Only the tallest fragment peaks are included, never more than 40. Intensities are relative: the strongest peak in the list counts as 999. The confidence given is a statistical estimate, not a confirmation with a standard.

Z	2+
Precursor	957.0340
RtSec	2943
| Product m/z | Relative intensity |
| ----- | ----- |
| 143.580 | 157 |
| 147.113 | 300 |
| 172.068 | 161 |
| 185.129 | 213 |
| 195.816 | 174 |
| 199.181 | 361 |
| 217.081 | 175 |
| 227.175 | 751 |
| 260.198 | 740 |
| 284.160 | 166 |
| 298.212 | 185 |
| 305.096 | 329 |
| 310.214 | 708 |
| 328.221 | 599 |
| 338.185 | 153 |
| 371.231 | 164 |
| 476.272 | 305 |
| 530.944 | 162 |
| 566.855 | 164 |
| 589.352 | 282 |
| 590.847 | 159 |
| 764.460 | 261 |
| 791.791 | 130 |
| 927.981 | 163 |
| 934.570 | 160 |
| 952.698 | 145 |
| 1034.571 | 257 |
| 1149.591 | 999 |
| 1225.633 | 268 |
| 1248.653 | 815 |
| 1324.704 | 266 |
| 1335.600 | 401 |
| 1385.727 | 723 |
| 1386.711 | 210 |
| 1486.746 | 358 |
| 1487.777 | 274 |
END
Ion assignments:
y(1) +K	147.113
y(2) +L	260.198
y(4) +SE	476.272
y(5) +L	589.352
y(10)	1034.571
y(11) +D	1149.591
y(12) +V	1248.653
y(13) +H	1385.727
y(14) +T	1486.746
b(2) +LL	227.175
b(3) +T	328.221
b(7)	764.460
b(12)	1225.633
b(13) +V	1324.704
y(3)-H2O	371.231
b(3)-H2O	310.214
a(2)	199.181
DT internal	217.081
Peptide call: LLTVTHVDTSTGVLSELK, secure
Modifications: none
Matched intensity: 70%
Backbone bonds with an ion: 12 of 17
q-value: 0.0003
Source protein: alanine--glyoxylate transaminase (SMACR_02504, A0A8S8ZFM6)
Position in protein: 199-216
Taxon: Sordaria macrospora
Neutral mass: 1912.053 Da
Stretches of unproven order: T9-G12, S15-E16

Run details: Derived from Sordaria macrospora. Enzymatic digestion was performed using trypsin. Instrument and fragmentation method: Q Exactive HF, HCD.